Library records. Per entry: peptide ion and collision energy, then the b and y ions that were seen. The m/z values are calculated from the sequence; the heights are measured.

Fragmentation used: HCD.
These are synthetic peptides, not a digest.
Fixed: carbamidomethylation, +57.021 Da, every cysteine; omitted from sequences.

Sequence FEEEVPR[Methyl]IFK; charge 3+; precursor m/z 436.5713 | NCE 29
147.113 12 y1+
277.118 20 b2+
294.181 7 y2+
337.721 20 y5++
387.255 13 y6++
406.161 2 b3+
407.265 2 y3+
451.777 10 y7++
516.298 32 y8++
535.203 1 b4+
577.382 4 y4+
580.819 20 y9++
674.435 100 y5+
773.503 19 y6+
902.546 15 y7+
1014.525 3 b8+

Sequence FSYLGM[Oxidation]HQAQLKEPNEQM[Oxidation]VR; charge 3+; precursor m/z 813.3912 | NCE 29
175.119 8 y1+
235.108 23 b2+
398.171 15 b3+
445.213 23 y7++
549.281 8 y4+
573.782 15 y9++
729.872 8 y12++
775.377 38 b13++
793.901 8 y13++
862.431 23 y14++
889.420 100 y7+
964.459 38 y16++
1018.462 38 y8+
1021.001 8 y17++
1102.533 15 y18++
1146.557 15 y9+
1179.525 15 b10+
1292.609 15 b11+

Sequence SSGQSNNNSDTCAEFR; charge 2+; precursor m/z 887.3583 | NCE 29
175.071 32 b2+
175.119 30 y1+
232.093 3 b3+
322.187 71 y2+
360.151 23 b4+
447.183 11 b5+
451.230 45 y3+
522.267 40 y4+
561.226 3 b6+
675.269 3 b7+
682.298 46 y5+
783.345 88 y6+
789.312 3 b8+
898.372 55 y7+
985.404 100 y8+
1099.447 77 y9+
1213.490 56 y10+
1327.533 59 y11+
1414.565 85 y12+

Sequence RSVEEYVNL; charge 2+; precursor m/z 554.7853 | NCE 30
132.102 12 y1+
246.145 42 y2+
301.151 2 b5++
343.209 2 b3+
345.213 3 y3+
382.682 3 b6++
432.217 3 b7++
472.251 7 b4+
601.294 53 b5+
764.357 100 b6+
863.426 75 b7+
977.469 24 b8+

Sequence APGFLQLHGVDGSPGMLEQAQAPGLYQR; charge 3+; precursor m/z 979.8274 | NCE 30
169.097 2 b2+
175.119 8 y1+
226.119 4 b3+
303.178 5 y2+
367.203 6 y6++
373.187 2 b4+
466.241 9 y3+
486.271 1 b5+
614.330 1 b6+
636.346 6 y5+
640.325 7 b13++
717.362 16 b15++
733.399 100 y6+
782.882 8 b16++
804.436 43 y7+
829.920 5 y15++
839.424 2 b17++
864.473 8 b8+
903.946 5 b18++
921.494 5 b9+
932.495 40 y8+
959.460 2 y18++
967.975 5 b19++
1003.532 39 y9+
1020.562 8 b10+
1103.042 2 b22++
1131.591 21 y10+
1135.589 7 b11+
1192.611 3 b12+
1260.633 17 y11+
1279.643 20 b13+
1356.682 2 y25++
1373.717 7 y12+
1433.717 2 b15+
1564.758 4 b16+
1677.842 2 b17+

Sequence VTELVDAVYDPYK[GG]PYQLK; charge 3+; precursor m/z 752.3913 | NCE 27
147.113 19 y1+
201.123 47 b2+
260.197 14 y2+
330.166 28 b3+
443.250 29 b4+
445.758 6 y6++
542.318 9 b5+
575.816 94 y8++
633.330 20 y9++
648.372 100 y5+
714.862 15 y10++
728.383 14 b7+
764.396 13 y11++
799.914 13 y12++
827.451 10 b8+
857.428 43 y13++
890.509 22 y6+
906.962 25 y14++
963.504 16 y15++
998.489 18 b16++
1028.025 38 y16++
1053.573 10 y7+
1078.549 15 y17++
1150.625 85 y8+
1265.652 39 y9+
1428.716 42 y10+

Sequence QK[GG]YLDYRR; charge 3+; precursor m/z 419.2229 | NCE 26
175.119 3 y1+
247.645 100 y3++
305.159 2 y4++
361.701 3 y5++
443.233 13 y6++
494.283 1 y3+
564.301 3 y7++

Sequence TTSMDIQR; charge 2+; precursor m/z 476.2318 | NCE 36
175.119 15 y1+
203.103 17 b2+
303.178 11 y2+
416.262 56 y3+
531.289 49 y4+
662.329 30 y5+
749.361 100 y6+
850.409 10 y7+

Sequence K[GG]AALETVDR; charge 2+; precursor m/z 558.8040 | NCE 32
175.119 15 y1+
290.146 4 y2+
314.182 16 b2+
385.219 20 b3+
389.214 4 y3+
490.262 18 y4+
498.303 6 b4+
619.305 27 y5+
627.346 4 b5+
728.394 1 b6+
732.389 36 y6+
803.426 100 y7+
874.463 40 y8+

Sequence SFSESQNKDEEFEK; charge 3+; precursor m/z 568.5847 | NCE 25
235.108 11 b2+
627.286 8 y10++
691.807 6 y11++
735.323 100 y12++
796.336 1 y6+
808.857 3 y13++